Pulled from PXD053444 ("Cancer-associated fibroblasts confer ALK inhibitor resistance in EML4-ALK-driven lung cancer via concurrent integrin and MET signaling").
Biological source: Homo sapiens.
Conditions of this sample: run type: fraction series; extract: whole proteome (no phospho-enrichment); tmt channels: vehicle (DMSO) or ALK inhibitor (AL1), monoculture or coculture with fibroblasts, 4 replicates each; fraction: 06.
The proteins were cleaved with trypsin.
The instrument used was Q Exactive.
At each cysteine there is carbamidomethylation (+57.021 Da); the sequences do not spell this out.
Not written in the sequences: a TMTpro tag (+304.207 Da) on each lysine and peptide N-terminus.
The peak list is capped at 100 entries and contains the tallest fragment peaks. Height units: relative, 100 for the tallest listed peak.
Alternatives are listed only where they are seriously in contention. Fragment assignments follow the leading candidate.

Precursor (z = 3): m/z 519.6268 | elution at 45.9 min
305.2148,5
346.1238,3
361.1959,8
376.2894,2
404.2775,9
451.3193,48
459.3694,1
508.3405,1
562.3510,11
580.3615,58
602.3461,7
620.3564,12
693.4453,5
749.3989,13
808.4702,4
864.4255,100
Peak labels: {"cleaved tag": 305.2148, "DTE internal": 346.1238, "a1": 376.2894, "b1": 404.2775, "y1": 451.3193, "y2-H2O": 562.3510, "y2": 580.3615, "b3-H2O": 602.3461, "b3": 620.3564, "y3": 693.4453, "b4": 749.3989, "y4": 808.4702, "b5": 864.4255}
Best hit: VDTEDIEK
Assignment confidence: almost certain
Not ruled out: none in contention
Elemental formula: C55[13C]14H115N11[15N]4O24 | Calculated mass: 1555.8590 Da | Precursor mass error: -0.3 ppm | Matched intensity: 96% | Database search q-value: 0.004 | Taxon: Homo sapiens | Precursor neutral mass: 1555.859 Da